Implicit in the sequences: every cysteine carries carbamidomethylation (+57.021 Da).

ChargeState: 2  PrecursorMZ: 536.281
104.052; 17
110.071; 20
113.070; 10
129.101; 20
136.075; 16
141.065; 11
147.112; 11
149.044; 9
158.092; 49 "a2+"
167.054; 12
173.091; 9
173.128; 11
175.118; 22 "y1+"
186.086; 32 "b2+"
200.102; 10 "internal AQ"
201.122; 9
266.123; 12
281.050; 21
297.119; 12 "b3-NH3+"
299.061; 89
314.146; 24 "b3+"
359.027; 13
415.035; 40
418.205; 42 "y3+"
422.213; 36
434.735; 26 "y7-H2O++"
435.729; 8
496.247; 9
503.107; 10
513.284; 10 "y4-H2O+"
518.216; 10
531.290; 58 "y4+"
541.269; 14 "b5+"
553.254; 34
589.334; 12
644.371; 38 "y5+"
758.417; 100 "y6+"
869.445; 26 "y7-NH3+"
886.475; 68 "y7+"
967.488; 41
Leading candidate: NAQNLLNER, almost certain, 99%
Formula: C43H74N16O16; Explained intensity: 52%; Source protein: Nebulin (Neb, A0A571BF58); Organism: Mus musculus; Neutral mass: 1070.547 Da

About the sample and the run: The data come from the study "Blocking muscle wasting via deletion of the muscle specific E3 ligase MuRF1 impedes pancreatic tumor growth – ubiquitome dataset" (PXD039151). Origin (species): Mus musculus. Conditions of this sample: material: tibialis anterior muscle (pooled); extract: diGly (K-ε-GG) ubiquitin remnant peptide enrichment. Proteolysis was carried out with trypsin. Precursors were fragmented using HCD; instrument: Orbitrap Fusion Lumos.